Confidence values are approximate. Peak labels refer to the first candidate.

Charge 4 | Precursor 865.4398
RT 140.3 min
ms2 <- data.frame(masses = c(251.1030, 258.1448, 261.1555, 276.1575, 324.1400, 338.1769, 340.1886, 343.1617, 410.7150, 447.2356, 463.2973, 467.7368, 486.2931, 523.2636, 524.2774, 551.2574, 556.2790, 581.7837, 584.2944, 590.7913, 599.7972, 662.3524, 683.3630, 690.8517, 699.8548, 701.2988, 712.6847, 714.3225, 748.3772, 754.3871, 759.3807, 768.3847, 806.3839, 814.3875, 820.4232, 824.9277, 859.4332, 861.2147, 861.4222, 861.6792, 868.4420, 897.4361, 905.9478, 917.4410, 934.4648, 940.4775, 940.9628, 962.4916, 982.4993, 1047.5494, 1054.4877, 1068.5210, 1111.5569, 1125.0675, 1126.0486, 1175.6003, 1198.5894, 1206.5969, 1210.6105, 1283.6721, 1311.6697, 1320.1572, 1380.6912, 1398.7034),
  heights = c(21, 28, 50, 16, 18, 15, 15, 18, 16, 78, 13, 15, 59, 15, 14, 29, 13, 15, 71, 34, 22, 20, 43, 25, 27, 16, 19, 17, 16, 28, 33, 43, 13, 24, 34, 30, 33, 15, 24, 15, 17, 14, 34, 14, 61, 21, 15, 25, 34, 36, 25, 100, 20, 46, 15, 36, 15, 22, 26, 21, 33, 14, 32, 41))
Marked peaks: y3 (261.16), y4 (447.24), y5 (584.29), y6 (683.36), y7 (820.42), y7²⁺ (410.72), y8 (934.46), y8²⁺ (467.74), y9 (1047.55), y9²⁺ (524.28), y10 (1210.61), y11²⁺ (662.35), y13²⁺ (748.38), y16²⁺ (905.95), y17²⁺ (962.49), y20³⁺ (754.39), b5 (701.30), b6 (814.39), b9 (1111.56), b9²⁺ (556.28), b10 (1198.59), b10²⁺ (599.80), b11 (1311.67), b12 (1398.70), b12²⁺ (699.85), b13²⁺ (768.38), b14²⁺ (824.93), b15²⁺ (868.44), b17²⁺ (982.50), b19²⁺ (1068.52), b19³⁺ (712.68), b20²⁺ (1125.07), b21²⁺ (1206.60), b23²⁺ (1320.16), y8-NH3 (917.44), y16-NH3²⁺ (897.44), b10-H2O²⁺ (590.79), b12-H2O (1380.69), b12-H2O²⁺ (690.85), b13-H2O²⁺ (759.38), b15-H2O²⁺ (859.43), a2 (251.10), a11 (1283.67)
Best hit: DYEHRLPLSSISHLSIDGDLYLNHVHWGGK
Reliability: confident
Mods: none
Formula: C156H232N44O46
Calculated mass: 3457.7167 Da
Precursor mass error: +3.9 ppm
Explained intensity: 75%
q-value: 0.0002
Measured neutral mass: 3457.730 Da
Order not shown by the fragments: D1-R5, P7-S9, I16-D17, G18-D19, G28-K30

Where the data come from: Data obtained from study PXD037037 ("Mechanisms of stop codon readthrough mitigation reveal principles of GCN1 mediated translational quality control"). The study's record names Caenorhabditis elegans and Homo sapiens. The enzyme used for digestion was trypsin. The mass spectrometer used was Q Exactive HF, with HCD as the fragmentation method.